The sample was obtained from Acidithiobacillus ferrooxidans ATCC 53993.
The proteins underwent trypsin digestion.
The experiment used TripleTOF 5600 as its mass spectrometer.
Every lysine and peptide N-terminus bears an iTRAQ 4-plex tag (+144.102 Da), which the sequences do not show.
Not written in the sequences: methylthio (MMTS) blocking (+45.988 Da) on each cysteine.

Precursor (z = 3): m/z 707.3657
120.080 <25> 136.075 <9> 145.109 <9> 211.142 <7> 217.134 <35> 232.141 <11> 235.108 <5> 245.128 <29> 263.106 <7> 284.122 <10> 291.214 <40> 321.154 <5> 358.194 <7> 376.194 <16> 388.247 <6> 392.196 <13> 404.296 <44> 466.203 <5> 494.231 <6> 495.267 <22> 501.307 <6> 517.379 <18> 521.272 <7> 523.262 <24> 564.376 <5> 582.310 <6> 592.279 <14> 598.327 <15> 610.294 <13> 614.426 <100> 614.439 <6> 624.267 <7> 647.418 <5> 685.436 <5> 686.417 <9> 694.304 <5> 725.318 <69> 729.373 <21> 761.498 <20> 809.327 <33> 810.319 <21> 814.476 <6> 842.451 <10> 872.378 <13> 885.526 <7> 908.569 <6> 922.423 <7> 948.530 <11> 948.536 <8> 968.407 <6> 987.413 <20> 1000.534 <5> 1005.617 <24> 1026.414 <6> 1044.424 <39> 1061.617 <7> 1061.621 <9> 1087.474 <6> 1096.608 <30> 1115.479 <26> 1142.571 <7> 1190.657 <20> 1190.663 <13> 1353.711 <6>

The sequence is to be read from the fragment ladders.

The precursor m/z of 707.3657 at charge 3+ translates to a neutral mass of 2119.075 Da.

y series read C-terminus first; origin at water plus a proton (19.018):
y1 291.214: +272.196 = K(+144.10)
y2 404.296: +113.082 = L/I
y3 517.379: +113.083 = L/I
y4 614.439: +97.060 = P
y5 761.498: +147.059 = F
y6 908.569: +147.071 = F
y7 1005.617: +97.048 = P
Between the last y ion and the whole peptide (MH+): 1114.47 = a gap, not read here

With a proton (1.007) as the starting point, the b ladder from the N-terminus reads:
b1 232.141: +231.134 = S with the terminal +144.10
b3 376.194: +144.053 = a gap consistent with G + S
b4 523.262: +147.068 = F
b5 610.294: +87.032 = S
b6 725.318: +115.024 = D
b7 872.378: +147.060 = F
b8 987.413: +115.035 = D
b9 1044.424: +57.011 = G
b10 1115.479: +71.055 = A

So far the sequence reads S(144.053 Da)FSDFDGAPFFPLLK, with masses in place of the unread parts. L is written for L/I.

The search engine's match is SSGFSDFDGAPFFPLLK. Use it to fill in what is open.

The gap of 144.053 is SG, calculated 144.053.
Whole peptide: calculated 2119.087 Da, measured 2119.075.

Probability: 99%
Assignments:
mz,ion
291.214,y1
404.296,y2
517.379,y3
614.439,y4
761.498,y5
908.569,y6
1005.617,y7
232.141,b1
376.194,b3
523.262,b4
610.294,b5
725.318,b6
872.378,b7
987.413,b8
1044.424,b9
1115.479,b10
592.279,b5-H2O
1026.414,b9-H2O
495.267,a4
1087.474,a10
211.142,internal PL
217.134,internal PF-CO
235.108,internal FS
245.128,internal PF
392.196,internal PFF
120.080,Imm-F
145.109,tag ion